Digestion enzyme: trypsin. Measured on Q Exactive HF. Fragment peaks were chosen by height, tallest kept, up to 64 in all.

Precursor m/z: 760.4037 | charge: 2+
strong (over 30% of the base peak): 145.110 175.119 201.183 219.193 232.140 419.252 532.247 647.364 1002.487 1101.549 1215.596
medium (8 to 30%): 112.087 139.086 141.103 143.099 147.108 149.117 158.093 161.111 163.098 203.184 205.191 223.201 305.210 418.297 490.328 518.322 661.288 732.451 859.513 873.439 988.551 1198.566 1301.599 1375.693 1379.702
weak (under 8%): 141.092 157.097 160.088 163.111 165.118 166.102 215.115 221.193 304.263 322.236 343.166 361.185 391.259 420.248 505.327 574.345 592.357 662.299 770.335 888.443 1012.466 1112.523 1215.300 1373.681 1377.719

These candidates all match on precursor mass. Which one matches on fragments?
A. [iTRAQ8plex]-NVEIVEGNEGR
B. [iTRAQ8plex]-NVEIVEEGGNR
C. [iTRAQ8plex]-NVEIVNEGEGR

Answer: A
Matched b and y ions stand at 13 for A, 11 for B and 11 for C.

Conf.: 0.99
Ions assigned: 419.25 is b(1); 232.14 is y(2); 532.25 is y(5); 1002.49 is y(9); 647.36 is b(3); 1101.55 is y(10); 175.12 is y(1); 518.32 is b(2); 873.44 is y(8); 158.09 is y(1)-NH3; 305.21 is tag ion; 490.33 is a(2); 859.51 is b(5); 661.29 is y(6); 112.09 is Imm-R-NH3; 988.55 is b(6); 391.26 is a(1); 215.12 is y(2)-NH3; 361.19 is y(3); 343.17 is y(3)-H2O